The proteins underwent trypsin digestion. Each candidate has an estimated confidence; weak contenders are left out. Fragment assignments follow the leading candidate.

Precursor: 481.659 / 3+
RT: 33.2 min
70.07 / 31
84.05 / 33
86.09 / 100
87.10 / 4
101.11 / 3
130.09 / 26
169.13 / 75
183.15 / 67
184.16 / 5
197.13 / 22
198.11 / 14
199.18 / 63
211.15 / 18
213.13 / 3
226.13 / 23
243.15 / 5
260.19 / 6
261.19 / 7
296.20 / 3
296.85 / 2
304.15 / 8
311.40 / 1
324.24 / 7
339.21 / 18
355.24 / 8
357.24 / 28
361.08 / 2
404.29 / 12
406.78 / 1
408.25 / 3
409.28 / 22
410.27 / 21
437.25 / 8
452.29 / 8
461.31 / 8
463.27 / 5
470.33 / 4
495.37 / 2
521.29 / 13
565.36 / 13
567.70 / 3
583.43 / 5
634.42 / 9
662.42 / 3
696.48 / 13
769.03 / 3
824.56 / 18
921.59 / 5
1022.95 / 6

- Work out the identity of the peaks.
  immonium L/I = 86.09; a2 = 199.18; immonium Q-NH3 = 84.05; immonium P = 70.07; y3 = 357.24; y1-NH3 = 130.09; y7 = 824.56; PVVPQ internal = 521.29; PQLII internal = 565.36; y6 = 696.48; y8²⁺ = 461.31; y2 = 260.19; y8 = 921.59; y5 = 583.43; y4 = 470.33; immonium L/I iso1 = 87.10; PQLIIP internal = 662.42

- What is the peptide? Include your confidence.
  ILPVVPQLIIPIK
ID confidence: very strong
Close rivals: -

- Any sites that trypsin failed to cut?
  The peptide contains none.

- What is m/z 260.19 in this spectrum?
  What appears at m/z 260.19 is y2, namely the last 2 residues (IK), charge 1+.